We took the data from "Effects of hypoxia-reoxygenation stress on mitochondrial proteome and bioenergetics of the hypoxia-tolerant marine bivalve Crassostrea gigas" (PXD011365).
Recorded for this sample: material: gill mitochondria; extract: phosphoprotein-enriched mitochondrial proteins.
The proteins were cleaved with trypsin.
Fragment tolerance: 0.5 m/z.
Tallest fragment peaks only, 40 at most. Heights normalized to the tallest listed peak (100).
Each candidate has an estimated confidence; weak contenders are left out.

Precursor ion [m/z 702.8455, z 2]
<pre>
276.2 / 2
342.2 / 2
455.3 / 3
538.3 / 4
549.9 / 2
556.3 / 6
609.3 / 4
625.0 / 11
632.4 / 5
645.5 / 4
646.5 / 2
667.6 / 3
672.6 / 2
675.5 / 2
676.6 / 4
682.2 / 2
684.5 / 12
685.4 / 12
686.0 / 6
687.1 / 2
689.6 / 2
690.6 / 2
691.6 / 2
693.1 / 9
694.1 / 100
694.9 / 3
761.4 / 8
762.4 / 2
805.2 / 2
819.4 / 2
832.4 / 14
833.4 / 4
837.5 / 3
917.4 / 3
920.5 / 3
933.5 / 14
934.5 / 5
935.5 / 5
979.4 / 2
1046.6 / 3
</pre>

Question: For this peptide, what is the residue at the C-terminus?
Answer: K, that is, lysine.

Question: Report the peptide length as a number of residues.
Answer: Peptide length = 12 residues.

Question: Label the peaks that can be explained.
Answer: 276.2: y2 +EK, 632.4: y5 +NLE, 761.4: y6 +E, 832.4: y7 +A, 933.5: y8 +T, 1046.6: y9 +L, 342.2: b3-17, 455.3: b4-17, 556.3: b5-17, 694.1: parent-18^2+, 762.4: y6 M+1, 833.4: y7 M+1, 934.5: y8 M+1

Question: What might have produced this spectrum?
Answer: QTELTAENLEEK
Confidence: almost certain

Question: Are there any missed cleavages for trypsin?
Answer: No, none.

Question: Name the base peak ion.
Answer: m/z 694.1 is labelled parent-18^2+, which refers to the whole peptide after loss of water.